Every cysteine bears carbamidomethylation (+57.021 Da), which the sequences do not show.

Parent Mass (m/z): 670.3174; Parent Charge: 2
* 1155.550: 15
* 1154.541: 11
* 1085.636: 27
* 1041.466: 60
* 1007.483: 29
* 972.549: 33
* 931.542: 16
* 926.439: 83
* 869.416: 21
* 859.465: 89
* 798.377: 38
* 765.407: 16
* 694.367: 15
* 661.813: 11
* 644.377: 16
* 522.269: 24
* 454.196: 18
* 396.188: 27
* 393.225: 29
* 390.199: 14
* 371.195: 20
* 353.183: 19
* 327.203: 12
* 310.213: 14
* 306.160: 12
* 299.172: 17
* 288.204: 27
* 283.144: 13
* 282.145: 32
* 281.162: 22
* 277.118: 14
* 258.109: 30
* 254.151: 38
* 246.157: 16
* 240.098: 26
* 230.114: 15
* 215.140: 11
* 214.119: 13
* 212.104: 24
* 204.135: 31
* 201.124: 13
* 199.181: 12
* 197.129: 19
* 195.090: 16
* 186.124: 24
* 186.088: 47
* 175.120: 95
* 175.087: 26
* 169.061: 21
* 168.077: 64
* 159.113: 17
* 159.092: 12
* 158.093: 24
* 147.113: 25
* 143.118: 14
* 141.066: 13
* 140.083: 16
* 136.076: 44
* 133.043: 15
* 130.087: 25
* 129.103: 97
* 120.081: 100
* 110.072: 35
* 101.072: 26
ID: QGIDGAEFEFAR (0.99)
Mods: none | Formula: C59H86N16O20 | Theoretical neutral mass: 1338.6204 Da | Mass error: -0.1 ppm | Intensity explained: 48% | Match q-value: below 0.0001 | From protein: Sec23/Sec24 family protein (NCU06868, Q7S0J9) | Location: 987-998 | Observed mass: 1338.620 Da | Residues the ladder does not order: Q1-G2, E7-F8
Labelled peaks:
* 1155.550: 15 <y10 M+1>
* 1154.541: 11 <y10>
* 1085.636: 27 <?>
* 1041.466: 60 <y9>
* 1007.483: 29 <?>
* 972.549: 33 <?>
* 931.542: 16 <?>
* 926.439: 83 <y8>
* 869.416: 21 <y7>
* 859.465: 89 <?>
* 798.377: 38 <y6>
* 765.407: 16 <?>
* 694.367: 15 <?>
* 661.813: 11 <?>
* 644.377: 16 <?>
* 522.269: 24 <y4>
* 454.196: 18 <b5-17>
* 396.188: 27 <b4-18>
* 393.225: 29 <y3>
* 390.199: 14 <?>
* 371.195: 20 <?>
* 353.183: 19 <?>
* 327.203: 12 <?>
* 310.213: 14 <?>
* 306.160: 12 <?>
* 299.172: 17 <b3>
* 288.204: 27 <?>
* 283.144: 13 <?>
* 282.145: 32 <b3-17>
* 281.162: 22 <b3-18>
* 277.118: 14 <int(EF)>
* 258.109: 30 <int(GAE)>
* 254.151: 38 <?>
* 246.157: 16 <y2>
* 240.098: 26 <int(GAE-18)>
* 230.114: 15 <?>
* 215.140: 11 <?>
* 214.119: 13 <?>
* 212.104: 24 <?>
* 204.135: 31 <?>
* 201.124: 13 <?>
* 199.181: 12 <?>
* 197.129: 19 <?>
* 195.090: 16 <?>
* 186.124: 24 <?>
* 186.088: 47 <b2>
* 175.120: 95 <y1>
* 175.087: 26 <?>
* 169.061: 21 <b2-17>
* 168.077: 64 <b2-18>
* 159.113: 17 <?>
* 159.092: 12 <?>
* 158.093: 24 <a2>
* 147.113: 25 <?>
* 143.118: 14 <?>
* 141.066: 13 <?>
* 140.083: 16 <?>
* 136.076: 44 <?>
* 133.043: 15 <?>
* 130.087: 25 <?>
* 129.103: 97 <?>
* 120.081: 100 <immonium F>
* 110.072: 35 <?>
* 101.072: 26 <a1>

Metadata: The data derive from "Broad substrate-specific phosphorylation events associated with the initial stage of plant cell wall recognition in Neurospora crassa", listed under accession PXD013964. The sample was obtained from Neurospora crassa. Sample details: strain: FGSC 2489; genotype: wild type; medium: Vogel's salts, pre-grown on 2% sucrose; treatment: D-xylose; dose: 2 mM; time: 2 minute. Proteolytic enzyme: trypsin. Analysis was carried out on Q Exactive.